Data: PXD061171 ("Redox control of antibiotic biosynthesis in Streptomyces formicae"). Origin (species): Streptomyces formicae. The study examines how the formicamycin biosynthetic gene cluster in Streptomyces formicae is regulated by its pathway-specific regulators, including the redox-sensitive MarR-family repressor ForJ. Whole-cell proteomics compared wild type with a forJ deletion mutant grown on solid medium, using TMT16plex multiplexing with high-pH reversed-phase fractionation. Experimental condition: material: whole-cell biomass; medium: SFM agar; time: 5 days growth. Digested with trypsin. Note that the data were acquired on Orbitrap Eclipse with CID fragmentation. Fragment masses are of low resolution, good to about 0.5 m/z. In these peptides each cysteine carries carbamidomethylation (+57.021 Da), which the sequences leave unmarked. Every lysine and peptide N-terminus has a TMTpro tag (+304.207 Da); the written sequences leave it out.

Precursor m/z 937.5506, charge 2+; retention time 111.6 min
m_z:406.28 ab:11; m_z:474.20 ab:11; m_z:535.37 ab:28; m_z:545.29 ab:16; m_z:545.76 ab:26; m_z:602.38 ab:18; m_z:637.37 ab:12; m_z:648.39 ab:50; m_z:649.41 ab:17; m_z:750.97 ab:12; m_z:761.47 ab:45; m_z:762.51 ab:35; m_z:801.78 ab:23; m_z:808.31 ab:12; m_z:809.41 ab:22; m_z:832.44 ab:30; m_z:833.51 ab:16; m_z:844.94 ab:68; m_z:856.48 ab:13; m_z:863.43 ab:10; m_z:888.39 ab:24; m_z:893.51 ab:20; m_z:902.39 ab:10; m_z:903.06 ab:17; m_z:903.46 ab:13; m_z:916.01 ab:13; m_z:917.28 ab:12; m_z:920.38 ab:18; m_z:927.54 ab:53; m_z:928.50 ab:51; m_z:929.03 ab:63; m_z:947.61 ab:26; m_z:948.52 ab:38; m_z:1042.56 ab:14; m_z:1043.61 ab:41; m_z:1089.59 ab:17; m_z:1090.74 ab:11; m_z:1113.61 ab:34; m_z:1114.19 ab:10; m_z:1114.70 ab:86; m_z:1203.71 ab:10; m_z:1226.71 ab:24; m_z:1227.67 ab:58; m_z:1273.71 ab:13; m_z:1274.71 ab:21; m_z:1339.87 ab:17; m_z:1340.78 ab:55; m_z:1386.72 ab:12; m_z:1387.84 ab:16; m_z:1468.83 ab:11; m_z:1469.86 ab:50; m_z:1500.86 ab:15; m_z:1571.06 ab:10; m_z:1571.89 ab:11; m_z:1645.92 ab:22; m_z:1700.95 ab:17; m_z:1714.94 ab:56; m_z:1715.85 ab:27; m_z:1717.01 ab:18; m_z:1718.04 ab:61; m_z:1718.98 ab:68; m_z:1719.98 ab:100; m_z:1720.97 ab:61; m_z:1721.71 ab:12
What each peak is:
y8: 856.48
y9: 927.54
y10: 1042.56
y11: 1113.61
y12: 1226.71
y13: 1339.87
y14: 1468.83
b1: 406.28
b2: 535.37
b3: 648.39
b4: 761.47
b5: 832.44
b6: 947.61
b8: 1089.59
b10: 1273.71
b11: 1386.72
b13: 1571.06
b3 M+1: 649.41
b5 M+1: 833.51
b8 M+1: 1090.74
b13 M+1: 1571.89
Candidate: TELIADAALALLAER
Match probability: 0.99
Not ruled out: n/a
Calculated monoisotopic mass: 1873.0845 Da
Precursor mass error: +1.1 ppm
Share of listed intensity explained: 26%
Backbone bonds with an ion: 11 of 14
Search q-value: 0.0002
Observed mass: 1873.087 Da
Residues whose order the peaks leave open: L9-A10, L12-A13, E14-R15